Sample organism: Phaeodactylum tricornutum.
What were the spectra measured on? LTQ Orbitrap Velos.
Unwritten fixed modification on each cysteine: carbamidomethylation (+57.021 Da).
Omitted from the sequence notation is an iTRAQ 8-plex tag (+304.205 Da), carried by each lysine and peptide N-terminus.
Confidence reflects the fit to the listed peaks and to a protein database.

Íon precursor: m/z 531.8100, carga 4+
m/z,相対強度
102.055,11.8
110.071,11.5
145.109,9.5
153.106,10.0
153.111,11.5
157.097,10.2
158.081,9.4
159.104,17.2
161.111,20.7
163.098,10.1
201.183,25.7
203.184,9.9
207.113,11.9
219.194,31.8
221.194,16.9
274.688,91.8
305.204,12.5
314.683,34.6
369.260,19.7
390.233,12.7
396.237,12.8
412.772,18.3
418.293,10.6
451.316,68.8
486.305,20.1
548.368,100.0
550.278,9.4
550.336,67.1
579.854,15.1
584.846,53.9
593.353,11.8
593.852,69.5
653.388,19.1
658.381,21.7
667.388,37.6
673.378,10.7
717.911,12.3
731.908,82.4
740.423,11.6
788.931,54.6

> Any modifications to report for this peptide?
Modifications to report: none.

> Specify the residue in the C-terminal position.
K (lysine).

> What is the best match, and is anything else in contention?
KSFQSFENPK [0.99]

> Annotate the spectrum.
548.368 [y2], 274.688 [y2 2+], 731.908 [b7 2+], 593.852 [b5 2+], 451.316 [y1], 550.336 [b4 2+], 788.931 [b8 2+], 584.846 [b5-H2O 2+], 667.388 [b6 2+], 658.381 [b6-H2O 2+], 486.305 [b3 2+], 369.260 [b1 2+], 412.772 [b2 2+], 102.055 [immonium E]